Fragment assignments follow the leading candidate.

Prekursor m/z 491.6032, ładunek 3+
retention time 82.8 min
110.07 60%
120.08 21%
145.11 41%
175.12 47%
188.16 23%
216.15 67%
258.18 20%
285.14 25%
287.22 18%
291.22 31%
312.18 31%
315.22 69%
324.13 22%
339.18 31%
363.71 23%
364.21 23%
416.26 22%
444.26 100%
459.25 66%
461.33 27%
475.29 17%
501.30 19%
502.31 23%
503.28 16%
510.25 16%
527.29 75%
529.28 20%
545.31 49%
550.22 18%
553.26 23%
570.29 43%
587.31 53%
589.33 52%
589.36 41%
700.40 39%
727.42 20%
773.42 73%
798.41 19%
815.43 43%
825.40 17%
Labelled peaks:
444.26	b3
527.29	b4-H2O
773.42	b6
315.22	b2
216.15	b1
459.25	y3
110.07	immonium H
587.31	y4
545.31	b4
175.12	y1
570.29	y4-NH3
815.43	y6
145.11	intact tag
700.40	y5
312.18	y2
285.14	internal FH
188.16	a1
416.26	a3
120.08	immonium F
798.41	y6-NH3
287.22	a2
Assignment: [iTRAQ4plex]-AVETLDLQFHR, confident
Mass error: -1.9 ppm | Intensity explained: 68% | Backbone bonds with an ion: 10 of 10 | Protein: 2,3-bisphosphoglycerate-independent phosphoglycerate mutase (gpmI-1, B7JBS1) | Species: Acidithiobacillus ferrooxidans | Neutral mass: 1471.788 Da | Order not fixed by the main ion series: none

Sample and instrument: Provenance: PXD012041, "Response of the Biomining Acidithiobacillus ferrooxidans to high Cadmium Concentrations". Sample from Acidithiobacillus ferrooxidans ATCC 53993. Sample conditions: strain: ATCC 53993; material: cells; itraq mix: control (114), adapted to 100 mM CdSO4 (115), 60 min shock in 75 mM CdSO4 (116). Digestion enzyme: trypsin. Which instrument? TripleTOF 5600.